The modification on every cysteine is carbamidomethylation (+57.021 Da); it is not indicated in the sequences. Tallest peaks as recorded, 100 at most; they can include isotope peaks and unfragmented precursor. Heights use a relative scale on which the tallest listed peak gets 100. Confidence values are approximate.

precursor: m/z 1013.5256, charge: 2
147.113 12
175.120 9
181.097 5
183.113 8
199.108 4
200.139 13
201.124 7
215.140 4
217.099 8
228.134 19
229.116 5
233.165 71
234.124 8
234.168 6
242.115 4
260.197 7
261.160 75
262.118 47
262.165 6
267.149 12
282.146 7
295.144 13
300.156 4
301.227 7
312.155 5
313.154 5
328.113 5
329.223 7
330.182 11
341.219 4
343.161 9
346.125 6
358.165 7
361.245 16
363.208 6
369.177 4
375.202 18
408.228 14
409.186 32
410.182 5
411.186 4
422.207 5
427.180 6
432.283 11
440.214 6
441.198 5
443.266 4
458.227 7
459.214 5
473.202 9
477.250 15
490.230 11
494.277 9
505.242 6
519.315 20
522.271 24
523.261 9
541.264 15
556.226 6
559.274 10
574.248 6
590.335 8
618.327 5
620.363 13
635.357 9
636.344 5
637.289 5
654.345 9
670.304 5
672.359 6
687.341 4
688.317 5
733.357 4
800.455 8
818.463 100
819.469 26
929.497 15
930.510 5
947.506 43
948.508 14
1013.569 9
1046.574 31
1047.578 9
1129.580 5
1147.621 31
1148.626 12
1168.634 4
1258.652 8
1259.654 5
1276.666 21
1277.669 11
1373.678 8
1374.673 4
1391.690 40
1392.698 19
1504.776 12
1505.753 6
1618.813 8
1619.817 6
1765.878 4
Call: IFFNLDETVEPTTSATLK
Confidence: very high
PTMs: none
Formula: C92H144N20O31
Calculated monoisotopic mass: 2025.0306 Da
Matched intensity: 80%
Protein match: Aminopeptidase (anp-1, Q22317)
Taxon: Caenorhabditis elegans
Precursor neutral mass: 2025.037 Da
Order taken from the database: I1-F2, P11-T12
Annotation: 818.46 is y8, 261.16 is b2, 233.17 is a2, 262.12 is FN internal, 947.51 is y9, 1391.69 is y13, 409.19 is FFN internal, 1147.62 is y11, 1046.57 is y10, 819.47 is y8 isotope, 522.27 is b4, 1276.67 is y12, 519.32 is y5, 1392.70 is y13 isotope, 228.13 is NL internal, 375.20 is FNL internal, 361.25 is y3, 929.50 is y9-H2O, 408.23 is b3, 948.51 is y9 isotope, 620.36 is y6, 200.14 is NL-CO internal, 295.14 is FF internal, 1148.63 is y11 isotope, 267.15 is FF-CO internal, 1504.78 is y14, 147.11 is y1, 432.28 is y4, 1277.67 is y12 isotope, 490.23 is FNLD internal, 559.27 is PTTSAT internal, 343.16 is NLD internal, 1047.58 is y10 isotope, 635.36 is b5, 494.28 is a4, 183.11 is TV-H2O internal, 800.46 is y8-H2O, 1258.65 is y12-H2O, 1373.68 is y13-H2O, 1618.81 is y15, 234.12 is FN-CO internal, 201.12 is TV internal, 282.15 is PTT-H2O internal, 260.20 is y2, 458.23 is PTTSA internal, 505.24 is b4-NH3, 346.13 is DET internal, 234.17 is a2 isotope, 1619.82 is y15 isotope, 262.17 is b2 isotope, 229.12 is LD internal, 181.10 is PT-H2O internal, 1259.65 is y12-H2O isotope, 618.33 is b5-NH3, 328.11 is DET-H2O internal, 199.11 is PT internal, 1374.67 is y13-H2O isotope, 215.14 is TL internal, 300.16 is PTT internal, 1765.88 is y16, 687.34 is y13-H2O++, 733.36 is b6-NH3

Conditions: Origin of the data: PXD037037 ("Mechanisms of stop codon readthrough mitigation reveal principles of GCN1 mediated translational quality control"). Organisms in this study: Caenorhabditis elegans and Homo sapiens. Proteolytic enzyme: trypsin. The peptide ions were fragmented by HCD; the mass spectrometer was Q Exactive HF.